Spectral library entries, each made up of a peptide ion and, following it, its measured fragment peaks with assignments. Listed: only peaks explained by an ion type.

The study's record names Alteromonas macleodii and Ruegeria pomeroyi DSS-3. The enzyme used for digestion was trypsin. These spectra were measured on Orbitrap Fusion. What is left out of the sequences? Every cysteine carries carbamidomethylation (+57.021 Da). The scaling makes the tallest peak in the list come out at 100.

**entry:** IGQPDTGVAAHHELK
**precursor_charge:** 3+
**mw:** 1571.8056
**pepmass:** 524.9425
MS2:
171.113 | 50 "b2"
258.144 | 65 "internal-TGV"
260.197 | 44 "y2"
283.140 | 29 "internal-GQP"
299.171 | 44 "b3"
314.134 | 40 "internal-PDT"
371.156 | 31 "internal-PDTG"
531.788 | 44 "y10(2+)"
589.305 | 24 "y11(2+)"
628.819 | 25 "y12-18(2+)"
629.320 | 25 "y12-17(2+)"
637.827 | 93 "y12(2+)"
663.353 | 63 "y5"
805.431 | 100 "y7"
961.522 | 43 "y9"
1062.568 | 37 "y10"
1177.591 | 34 "y11"
1274.646 | 29 "y12"
Reliability: 0.99

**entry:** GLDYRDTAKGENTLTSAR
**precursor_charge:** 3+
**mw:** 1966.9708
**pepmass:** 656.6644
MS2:
158.092 | 19 "y1-17"
171.113 | 38 "b2"
175.119 | 86 "y1"
187.071 | 21 "internal-GE"
286.138 | 17 "b3"
333.187 | 27 "y3"
434.236 | 100 "y4"
530.267 | 18 "b10-18(2+)"
538.786 | 14 "y10(2+)"
539.271 | 23 "b10(2+)"
547.321 | 78 "y5"
561.621 | 42 "y15(3+)"
603.788 | 17 "b11(2+)"
604.286 | 19 "b11(2+) M+1"
648.375 | 49 "y6"
650.656 | 16 "precursor-18(3+)"
650.995 | 35 "precursor-17(3+)"
720.327 | 24 "b6"
745.382 | 12 "y7-17"
762.411 | 75 "y7"
821.377 | 25 "b7"
864.417 | 30 "a8"
891.449 | 31 "y8"
892.420 | 70 "b8"
899.432 | 19 "y16(2+)"
931.449 | 16 "y9-17"
948.476 | 99 "y9"
1020.503 | 25 "b9"
Reliability: 0.99

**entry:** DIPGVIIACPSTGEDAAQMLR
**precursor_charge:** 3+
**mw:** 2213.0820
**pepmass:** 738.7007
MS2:
175.119 | 57 "y1"
201.123 | 100 "a2"
229.118 | 23 "b2"
254.149 | 96 "internal-PGV"
288.202 | 16 "y2"
367.233 | 68 "internal-IPGV"
419.244 | 26 "y3"
480.318 | 38 "internal-PGVII"
482.260 | 13 "b5"
547.302 | 35 "y4"
551.355 | 41 "internal-PGVIIA"
587.227 | 15 "internal-PSTGED"
618.338 | 45 "y5"
638.303 | 28 "y12(2+)"
689.375 | 56 "y6"
804.402 | 52 "y7"
933.439 | 19 "y8"
990.467 | 72 "y9"
1091.513 | 38 "y10"
1275.597 | 55 "y12"
1506.658 | 16 "y14"
Reliability: 0.99

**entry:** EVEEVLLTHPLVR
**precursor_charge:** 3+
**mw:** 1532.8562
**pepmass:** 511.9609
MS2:
158.091 | 9 "y1-17"
175.119 | 53 "y1"
201.123 | 81 "a2"
211.106 | 22 "b2-18"
229.117 | 25 "b2"
311.194 | 21 "y5(2+)"
340.150 | 22 "b3-18"
358.160 | 16 "b3"
361.719 | 14 "y6(2+)"
418.263 | 18 "y7(2+)"
467.300 | 11 "y4-17"
474.803 | 20 "y8(2+)"
484.324 | 100 "y4"
524.337 | 10 "y9(2+)"
621.383 | 35 "y5"
722.431 | 58 "y6"
835.522 | 37 "y7"
948.600 | 18 "y8"
Reliability: 0.99